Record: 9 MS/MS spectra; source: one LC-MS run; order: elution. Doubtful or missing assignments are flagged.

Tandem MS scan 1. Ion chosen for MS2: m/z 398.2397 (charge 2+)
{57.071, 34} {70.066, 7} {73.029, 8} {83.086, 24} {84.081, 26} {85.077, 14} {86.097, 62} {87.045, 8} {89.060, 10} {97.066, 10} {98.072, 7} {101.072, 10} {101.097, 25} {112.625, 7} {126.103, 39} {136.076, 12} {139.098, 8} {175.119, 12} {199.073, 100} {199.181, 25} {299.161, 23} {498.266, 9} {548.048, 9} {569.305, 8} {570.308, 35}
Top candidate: unassigned

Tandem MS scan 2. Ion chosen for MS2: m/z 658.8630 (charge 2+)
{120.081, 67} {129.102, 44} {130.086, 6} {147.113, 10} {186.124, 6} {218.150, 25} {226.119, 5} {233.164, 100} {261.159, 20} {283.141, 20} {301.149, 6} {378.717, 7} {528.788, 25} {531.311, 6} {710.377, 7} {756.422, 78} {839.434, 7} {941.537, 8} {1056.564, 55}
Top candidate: none found

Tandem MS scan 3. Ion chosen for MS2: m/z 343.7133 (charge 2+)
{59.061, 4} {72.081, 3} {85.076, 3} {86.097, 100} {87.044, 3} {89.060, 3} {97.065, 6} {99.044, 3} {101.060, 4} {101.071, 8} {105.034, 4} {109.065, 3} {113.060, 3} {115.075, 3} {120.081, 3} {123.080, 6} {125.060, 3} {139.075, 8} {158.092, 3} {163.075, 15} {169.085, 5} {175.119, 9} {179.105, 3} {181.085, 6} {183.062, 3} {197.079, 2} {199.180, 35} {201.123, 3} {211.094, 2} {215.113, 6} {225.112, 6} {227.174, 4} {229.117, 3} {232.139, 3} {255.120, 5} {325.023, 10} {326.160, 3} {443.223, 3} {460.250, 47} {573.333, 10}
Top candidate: none found

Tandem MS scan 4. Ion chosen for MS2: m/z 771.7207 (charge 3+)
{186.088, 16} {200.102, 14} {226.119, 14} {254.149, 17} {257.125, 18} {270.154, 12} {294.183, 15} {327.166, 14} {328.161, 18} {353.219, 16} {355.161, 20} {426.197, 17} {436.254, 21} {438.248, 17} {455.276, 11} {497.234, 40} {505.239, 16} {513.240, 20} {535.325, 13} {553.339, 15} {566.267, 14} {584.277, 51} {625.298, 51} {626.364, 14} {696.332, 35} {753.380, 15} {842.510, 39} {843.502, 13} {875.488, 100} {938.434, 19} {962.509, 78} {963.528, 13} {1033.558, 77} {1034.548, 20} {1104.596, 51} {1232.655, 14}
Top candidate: unidentified

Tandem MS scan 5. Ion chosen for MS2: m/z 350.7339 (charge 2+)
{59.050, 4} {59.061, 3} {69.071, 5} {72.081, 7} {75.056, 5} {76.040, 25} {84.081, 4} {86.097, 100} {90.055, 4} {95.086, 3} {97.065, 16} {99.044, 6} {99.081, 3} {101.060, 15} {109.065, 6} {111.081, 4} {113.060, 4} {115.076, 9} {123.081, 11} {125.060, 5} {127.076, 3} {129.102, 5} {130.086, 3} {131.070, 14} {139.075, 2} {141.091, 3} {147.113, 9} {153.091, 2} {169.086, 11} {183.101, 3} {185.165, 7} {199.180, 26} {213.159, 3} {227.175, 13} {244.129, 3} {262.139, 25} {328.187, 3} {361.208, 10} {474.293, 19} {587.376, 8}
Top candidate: unknown

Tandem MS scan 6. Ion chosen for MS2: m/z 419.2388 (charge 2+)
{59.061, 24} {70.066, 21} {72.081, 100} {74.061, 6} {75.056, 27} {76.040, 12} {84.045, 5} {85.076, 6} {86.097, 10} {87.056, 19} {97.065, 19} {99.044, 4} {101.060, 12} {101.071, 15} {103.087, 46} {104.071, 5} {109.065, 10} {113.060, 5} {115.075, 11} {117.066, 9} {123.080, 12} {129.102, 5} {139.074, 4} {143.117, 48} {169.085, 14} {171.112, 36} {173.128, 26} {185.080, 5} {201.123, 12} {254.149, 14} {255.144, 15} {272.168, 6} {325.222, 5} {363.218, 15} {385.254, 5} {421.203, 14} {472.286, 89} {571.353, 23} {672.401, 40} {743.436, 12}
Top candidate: no peptide assigned

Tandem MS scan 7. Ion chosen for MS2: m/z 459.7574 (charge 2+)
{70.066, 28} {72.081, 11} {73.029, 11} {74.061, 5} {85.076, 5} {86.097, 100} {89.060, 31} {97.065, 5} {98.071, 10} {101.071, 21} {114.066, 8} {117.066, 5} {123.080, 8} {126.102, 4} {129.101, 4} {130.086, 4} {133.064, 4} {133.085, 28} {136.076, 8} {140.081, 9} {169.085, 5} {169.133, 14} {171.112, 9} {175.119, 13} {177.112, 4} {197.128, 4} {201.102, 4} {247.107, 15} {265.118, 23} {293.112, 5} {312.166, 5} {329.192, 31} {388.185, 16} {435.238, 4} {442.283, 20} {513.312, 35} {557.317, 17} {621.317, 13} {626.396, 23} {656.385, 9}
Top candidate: no reliable match

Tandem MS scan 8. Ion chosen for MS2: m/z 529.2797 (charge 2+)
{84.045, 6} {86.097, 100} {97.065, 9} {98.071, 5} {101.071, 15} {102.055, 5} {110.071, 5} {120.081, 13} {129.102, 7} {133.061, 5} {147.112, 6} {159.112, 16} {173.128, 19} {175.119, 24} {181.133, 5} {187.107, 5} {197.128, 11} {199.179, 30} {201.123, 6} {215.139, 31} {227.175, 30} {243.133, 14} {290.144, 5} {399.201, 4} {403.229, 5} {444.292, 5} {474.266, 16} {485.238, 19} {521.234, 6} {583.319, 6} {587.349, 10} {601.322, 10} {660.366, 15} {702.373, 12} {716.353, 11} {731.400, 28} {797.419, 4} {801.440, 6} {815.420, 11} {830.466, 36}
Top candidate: unidentified

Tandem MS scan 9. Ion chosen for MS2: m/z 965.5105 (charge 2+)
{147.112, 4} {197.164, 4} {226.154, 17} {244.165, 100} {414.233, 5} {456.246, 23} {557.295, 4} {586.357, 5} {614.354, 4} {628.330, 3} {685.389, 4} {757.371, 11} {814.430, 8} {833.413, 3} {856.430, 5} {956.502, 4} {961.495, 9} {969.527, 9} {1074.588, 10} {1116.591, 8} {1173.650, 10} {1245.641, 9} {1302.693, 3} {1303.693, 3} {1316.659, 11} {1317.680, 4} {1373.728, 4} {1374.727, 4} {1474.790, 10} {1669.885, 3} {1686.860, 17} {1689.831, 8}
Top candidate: unassigned

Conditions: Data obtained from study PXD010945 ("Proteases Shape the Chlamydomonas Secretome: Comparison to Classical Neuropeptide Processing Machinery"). Sample organism: Chlamydomonas reinhardtii. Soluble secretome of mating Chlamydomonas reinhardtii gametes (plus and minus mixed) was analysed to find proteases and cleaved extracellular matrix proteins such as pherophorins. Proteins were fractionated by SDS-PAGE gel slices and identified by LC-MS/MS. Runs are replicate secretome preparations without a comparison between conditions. Sample details: material: soluble secretome of mating gametes; extract: SDS-PAGE gel slice, tryptic digest. Digestion: trypsin. The spectra were recorded on Orbitrap Fusion.